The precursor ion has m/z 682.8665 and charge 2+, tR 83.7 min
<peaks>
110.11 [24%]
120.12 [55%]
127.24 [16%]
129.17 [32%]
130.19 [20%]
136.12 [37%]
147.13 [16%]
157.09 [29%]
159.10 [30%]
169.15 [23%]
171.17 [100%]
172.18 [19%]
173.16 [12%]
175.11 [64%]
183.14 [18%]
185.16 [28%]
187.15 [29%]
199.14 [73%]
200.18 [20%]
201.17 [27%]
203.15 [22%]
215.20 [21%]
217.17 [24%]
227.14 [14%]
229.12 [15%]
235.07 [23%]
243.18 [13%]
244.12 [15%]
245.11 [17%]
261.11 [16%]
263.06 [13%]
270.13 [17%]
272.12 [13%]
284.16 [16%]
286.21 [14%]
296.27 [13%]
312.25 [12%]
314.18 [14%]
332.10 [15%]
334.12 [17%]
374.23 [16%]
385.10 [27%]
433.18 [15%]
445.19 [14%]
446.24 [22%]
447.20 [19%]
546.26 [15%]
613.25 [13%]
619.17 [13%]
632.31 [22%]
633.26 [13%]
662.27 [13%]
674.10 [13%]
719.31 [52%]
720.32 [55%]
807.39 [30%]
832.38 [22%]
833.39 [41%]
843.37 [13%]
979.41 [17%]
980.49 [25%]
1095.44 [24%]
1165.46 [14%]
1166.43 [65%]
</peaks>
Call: VVADFLSSVGVDR at M+1
Estimated confidence: 90%
Close rivals: none
Matched intensity: 34%
Backbone bonds with an ion: 8 of 12
Assigned peaks: y1 175.11, y4 446.24, y6 632.31, y7 719.31, y8 832.38, y9 979.41, y11 1165.46, b2 199.14, b3 270.13, b4 385.10, y1-H2O 157.09, y2-H2O 272.12, a2 171.17, imm F 120.12

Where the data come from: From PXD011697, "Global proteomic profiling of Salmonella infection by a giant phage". Source species: Salmonella phage SPN3US. Conditions of this sample: material: cells; medium: M9CA medium with glucose. The proteins were cleaved with trypsin. Note that the instrument was Orbitrap Fusion Lumos. Fragment tolerance: 0.5 m/z.